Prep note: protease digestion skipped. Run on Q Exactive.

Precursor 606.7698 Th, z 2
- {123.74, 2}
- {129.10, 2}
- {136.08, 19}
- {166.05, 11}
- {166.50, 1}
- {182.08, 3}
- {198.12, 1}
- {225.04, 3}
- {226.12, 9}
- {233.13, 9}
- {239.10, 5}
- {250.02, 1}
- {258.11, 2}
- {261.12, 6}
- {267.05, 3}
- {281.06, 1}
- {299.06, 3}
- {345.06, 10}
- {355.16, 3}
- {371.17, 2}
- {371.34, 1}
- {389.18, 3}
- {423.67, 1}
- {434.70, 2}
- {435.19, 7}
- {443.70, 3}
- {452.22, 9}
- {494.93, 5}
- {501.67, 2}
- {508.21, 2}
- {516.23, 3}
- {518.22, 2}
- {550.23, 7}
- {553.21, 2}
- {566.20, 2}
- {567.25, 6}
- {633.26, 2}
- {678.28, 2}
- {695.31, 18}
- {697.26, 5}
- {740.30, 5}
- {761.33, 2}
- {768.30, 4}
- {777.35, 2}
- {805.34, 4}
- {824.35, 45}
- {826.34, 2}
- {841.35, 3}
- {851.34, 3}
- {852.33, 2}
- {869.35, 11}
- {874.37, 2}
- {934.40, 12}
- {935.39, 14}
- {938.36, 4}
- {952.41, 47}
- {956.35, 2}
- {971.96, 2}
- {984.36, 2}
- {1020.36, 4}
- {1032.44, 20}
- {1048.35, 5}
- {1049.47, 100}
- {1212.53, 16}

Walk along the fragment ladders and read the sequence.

For precursor m/z 606.7698 and charge 2+: neutral mass 1211.525 Da.

In the y series, reading runs from the C-terminus and begins at water plus a proton (19.018):
y1 182.08: +163.06 = Y
y3 452.22: +270.14 = a gap consistent with N + R
y4 567.25: +115.03 = D
y5 695.31: +128.06 = Q
y6 824.35: +129.04 = E
y7 952.41: +128.06 = Q
y8 1049.47: +97.06 = P
Interval from the last y ion to the full peptide (MH+): 163.06 = Y

The b ions, taken from the N-terminus, build up from a proton (1.007):
b2 261.12: +260.11 = a gap consistent with L/I + M(+15.99), or P + Y
b3 389.18: +128.06 = Q
b4 518.22: +129.04 = E

Combined: YPQEQD{270.14}Y. These steps give only the mass of each gap.

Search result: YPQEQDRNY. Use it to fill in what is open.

270.14: RN, 270.144 by calculation
Calculated mass 1211.521 Da; observed 1211.525 Da.

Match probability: 99%
Fragment annotation: 1049.47 y8, 952.41 y7, 824.35 y6, 1032.44 y8-NH3, 136.08 immonium Y, 695.31 y5, 1212.53 precursor, 935.39 y7-NH3, 934.40 y7-H2O, 226.12 int(PQ), 233.13 a2, 452.22 y3, 550.23 y4-NH3, 261.12 b2, 567.25 y4, 516.23 b8++, 389.18 b3, 355.16 int(PQE), 182.08 y1, 678.28 y5-NH3, 258.11 int(QE), 371.17 b3-H2O, 518.22 b4, 198.12 int(PQ-CO)